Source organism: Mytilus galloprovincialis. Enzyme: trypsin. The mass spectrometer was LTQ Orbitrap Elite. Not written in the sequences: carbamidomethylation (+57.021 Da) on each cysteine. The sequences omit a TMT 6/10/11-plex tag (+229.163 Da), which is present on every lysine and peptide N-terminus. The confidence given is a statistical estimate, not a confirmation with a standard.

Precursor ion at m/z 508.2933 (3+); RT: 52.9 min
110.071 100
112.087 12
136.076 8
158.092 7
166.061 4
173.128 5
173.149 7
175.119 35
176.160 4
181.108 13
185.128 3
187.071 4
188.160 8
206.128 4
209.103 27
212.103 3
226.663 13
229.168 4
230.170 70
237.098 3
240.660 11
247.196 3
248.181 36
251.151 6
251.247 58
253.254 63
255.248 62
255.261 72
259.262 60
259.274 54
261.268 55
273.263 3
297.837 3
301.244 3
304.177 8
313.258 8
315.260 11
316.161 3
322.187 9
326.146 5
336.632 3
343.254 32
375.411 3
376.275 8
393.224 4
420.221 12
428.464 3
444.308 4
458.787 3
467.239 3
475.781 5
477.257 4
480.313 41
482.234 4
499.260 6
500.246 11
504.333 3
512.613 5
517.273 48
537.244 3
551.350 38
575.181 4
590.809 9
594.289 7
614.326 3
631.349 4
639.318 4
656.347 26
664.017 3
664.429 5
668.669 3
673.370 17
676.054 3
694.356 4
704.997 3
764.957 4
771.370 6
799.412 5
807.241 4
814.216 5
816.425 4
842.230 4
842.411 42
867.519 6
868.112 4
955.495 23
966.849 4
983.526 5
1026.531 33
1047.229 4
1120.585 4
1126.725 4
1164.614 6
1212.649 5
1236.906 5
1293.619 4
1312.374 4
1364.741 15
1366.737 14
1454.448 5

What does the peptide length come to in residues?
Residues: 12.

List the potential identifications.
LHAIADRPSGTR
Estimated probability: 99%

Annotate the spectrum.
mz,ion
110.071,Imm-H
112.087,Imm-R-NH3
158.092,y1-NH3
175.119,y1
230.170,whole tag
240.660,b2^2+
315.260,a1
316.161,y3-NH3
322.187,int(HAI)
343.254,b1
393.224,int(HAIA)
420.221,y4
480.313,b2
499.260,y5-H2O
500.246,y5-NH3
517.273,y5
551.350,b3
590.809,y11^2+
656.347,y6-NH3
664.429,b4
673.370,y6
771.370,y7-NH3
842.411,y8-NH3
955.495,y9-NH3
1026.531,y10-NH3

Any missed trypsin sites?
Missed sites: 0.

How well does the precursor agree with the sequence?
The error is +0.1 ppm, given a calculated m/z of 508.2932.

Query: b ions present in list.
b1, b2, b3 and b4.